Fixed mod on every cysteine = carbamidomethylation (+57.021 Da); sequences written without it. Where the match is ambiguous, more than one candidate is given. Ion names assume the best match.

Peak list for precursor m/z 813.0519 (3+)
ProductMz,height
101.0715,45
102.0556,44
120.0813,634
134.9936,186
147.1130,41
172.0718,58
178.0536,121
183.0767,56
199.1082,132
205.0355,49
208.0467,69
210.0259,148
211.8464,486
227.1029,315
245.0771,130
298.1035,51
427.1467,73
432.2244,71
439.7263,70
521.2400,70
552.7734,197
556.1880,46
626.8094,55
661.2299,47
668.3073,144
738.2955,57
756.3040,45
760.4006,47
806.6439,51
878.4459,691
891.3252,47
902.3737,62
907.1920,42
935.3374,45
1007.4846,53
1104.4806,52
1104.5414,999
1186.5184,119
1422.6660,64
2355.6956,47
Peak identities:
* 147.1130 = y1 +K
* 521.2400 = y4 +DVC
* 668.3073 = y5 +F
* 878.4459 = y7 +PL
* 439.7263 = y7++
* 1007.4846 = y8 +E
* 1104.5414 = y9 +P
* 552.7734 = y9++
* 1422.6660 = y12 +GNF
* 661.2299 = b6
* 902.3737 = b8 +LQ
* 1186.5184 = b11 +LGN
* 183.0767 = b2-H2O
* 298.1035 = b3-H2O
* 427.1467 = b4-H2O
* 556.1880 = b5-H2O
* 756.3040 = b7-H2O
* 102.0556 = a1
* 172.0718 = internal-GN
* 199.1082 = internal-PE-CO
* 227.1029 = internal-PE
* 245.0771 = internal-DE
* 432.2244 = internal-LGNF
* 101.0715 = Imm-Q
* 120.0813 = Imm-F
Leading candidate: EADEESLQLGNFPEPLFDVCK [0.99]
Chemical formula: C107H161N25O38S
Theoretical neutral mass: 2436.1155 Da
Mass error: +7.5 ppm
Bond coverage: 10 of 20
Measured neutral mass: 2436.134 Da
Order not shown by the fragments: E1-S6, L7-Q8, G10-N11, P15-L16, D18-C20

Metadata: The sample was sourced from Homo sapiens. Recorded for this sample: strain: U2OS; material: cells; method: Q Exactive HF; fraction: F2. enzyme=trypsin. MS2 fragmentation method: HCD.